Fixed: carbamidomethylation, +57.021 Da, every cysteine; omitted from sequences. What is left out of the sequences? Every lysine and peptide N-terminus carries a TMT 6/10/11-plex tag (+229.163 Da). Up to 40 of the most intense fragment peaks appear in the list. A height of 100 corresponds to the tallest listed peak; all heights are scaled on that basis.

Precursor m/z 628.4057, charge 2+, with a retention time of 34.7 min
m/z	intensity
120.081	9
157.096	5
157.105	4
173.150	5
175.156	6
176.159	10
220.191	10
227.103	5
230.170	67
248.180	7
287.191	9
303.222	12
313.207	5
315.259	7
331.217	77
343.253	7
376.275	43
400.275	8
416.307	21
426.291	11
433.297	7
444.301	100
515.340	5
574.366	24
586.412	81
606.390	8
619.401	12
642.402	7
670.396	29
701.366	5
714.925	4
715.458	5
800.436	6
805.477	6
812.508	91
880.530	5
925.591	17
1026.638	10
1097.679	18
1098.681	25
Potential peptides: {"TLPEPLK": "high, 98%"}
PTMs: only the fixed ones
Elemental formula: C53[13C]8H104N10[15N]2O15
Theoretical neutral mass: 1254.7953 Da
Precursor error: +1.2 ppm
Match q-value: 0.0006
Protein: Cell shape-determining protein MreB (mreB, A0A6P1ZIH9)
Location: 223-229
Protein's organism: Oceanidesulfovibrio marinus
Specificity: one end was not made by the enzyme
Ion assignments: y1 376.275; y3 586.412; y4 715.458; y5 812.508; y6 925.591; b1 331.217; b2 444.301; b4 670.396; b6 880.530; b2-H2O 426.291; a1 303.222; a2 416.307; a4 642.402; precursor-H2O++ 619.401; PE internal 227.103; intact tag 230.170

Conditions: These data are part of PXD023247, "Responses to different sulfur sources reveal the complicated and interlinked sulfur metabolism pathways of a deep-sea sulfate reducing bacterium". The sample comes from Oceanidesulfovibrio marinus. Experimental condition: run type: fraction series; strain: CS1; material: cells. Peptides were generated by digestion with trypsin. Instrument: Q Exactive Plus; fragmentation: HCD.